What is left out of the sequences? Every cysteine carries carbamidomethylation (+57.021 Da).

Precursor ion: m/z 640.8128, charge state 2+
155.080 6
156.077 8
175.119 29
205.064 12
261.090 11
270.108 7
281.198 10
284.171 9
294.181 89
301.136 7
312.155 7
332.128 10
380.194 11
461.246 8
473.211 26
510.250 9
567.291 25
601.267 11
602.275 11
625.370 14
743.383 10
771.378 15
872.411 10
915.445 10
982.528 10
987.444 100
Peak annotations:
294.181 y2
301.136 b5^2+
473.211 b4
510.250 y4
601.267 b5
771.378 b7
872.411 b8
987.444 b9
Best hit: SRNDQVATDFK
P(correct): 99%
Alternative assignments: n/a
Mods: none
Chemical formula: C53H85N17O20
Cleavages seen: 5 of 10
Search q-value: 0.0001
Precursor neutral mass: 1279.611 Da

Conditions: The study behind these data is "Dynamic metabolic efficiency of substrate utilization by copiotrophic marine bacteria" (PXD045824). Species listed for the study: Alteromonas macleodii and Ruegeria pomeroyi DSS-3. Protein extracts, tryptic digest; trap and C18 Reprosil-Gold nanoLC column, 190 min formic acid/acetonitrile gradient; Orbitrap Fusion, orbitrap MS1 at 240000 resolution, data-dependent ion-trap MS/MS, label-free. The sample: strain: DSS-3; material: cells; medium: acetate. Digest: trypsin. The mass spectrometer was Orbitrap Fusion.